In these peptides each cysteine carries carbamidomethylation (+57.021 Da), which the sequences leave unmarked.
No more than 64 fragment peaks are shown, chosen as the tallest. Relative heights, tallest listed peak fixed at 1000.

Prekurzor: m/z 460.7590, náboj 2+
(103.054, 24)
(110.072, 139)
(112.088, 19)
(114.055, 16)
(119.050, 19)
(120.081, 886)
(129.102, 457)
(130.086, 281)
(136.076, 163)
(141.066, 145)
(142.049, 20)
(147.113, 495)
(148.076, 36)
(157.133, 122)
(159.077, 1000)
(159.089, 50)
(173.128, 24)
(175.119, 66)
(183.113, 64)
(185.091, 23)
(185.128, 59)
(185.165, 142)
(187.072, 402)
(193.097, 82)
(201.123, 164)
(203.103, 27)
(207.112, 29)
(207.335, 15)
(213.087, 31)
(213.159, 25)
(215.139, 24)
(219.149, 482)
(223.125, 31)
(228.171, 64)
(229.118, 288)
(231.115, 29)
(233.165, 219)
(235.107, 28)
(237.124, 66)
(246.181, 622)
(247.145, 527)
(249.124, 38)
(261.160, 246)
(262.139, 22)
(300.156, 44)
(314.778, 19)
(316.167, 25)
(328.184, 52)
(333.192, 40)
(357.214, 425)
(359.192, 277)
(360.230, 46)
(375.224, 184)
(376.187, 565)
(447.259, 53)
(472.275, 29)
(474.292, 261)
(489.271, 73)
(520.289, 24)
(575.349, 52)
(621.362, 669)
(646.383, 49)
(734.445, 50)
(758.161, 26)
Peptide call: DAIFVEVK
Posterior probability: 99%
Alternative assignments: none close
Modified residues: none | Molecular formula: C43H69N9O13 | Bond coverage: 6 of 7 | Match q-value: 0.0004 | Protein: Uncharacterized protein (TPE_2325, S6A917) | Position in protein: 249-256 | Measured neutral mass: 919.503 Da | Order not shown by the fragments: D1-A2
What each peak is: 120.081 imm. F; 129.102 y1-H2O; 130.086 y1-NH3; 147.113 y1; 157.133 internal AI-CO; 159.077 a2; 185.128 internal AI; 187.072 b2; 201.123 internal VE-CO; 219.149 internal FV-CO; 228.171 y2-H2O; 229.118 internal VE; 233.165 internal IF-CO; 246.181 y2; 247.145 internal FV; 261.160 internal IF; 300.156 b3; 328.184 internal VEV; 357.214 y3-H2O; 360.230 internal IFV; 375.224 y3; 376.187 internal FVE; 474.292 y4; 489.271 internal IFVE; 621.362 y5; 734.445 y6

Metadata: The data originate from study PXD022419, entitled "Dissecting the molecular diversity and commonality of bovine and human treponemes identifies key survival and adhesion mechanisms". Recorded for this sample: organism: Treponema pedis; material: cell pellet. Proteins were digested with trypsin. Spectra were acquired on Q Exactive.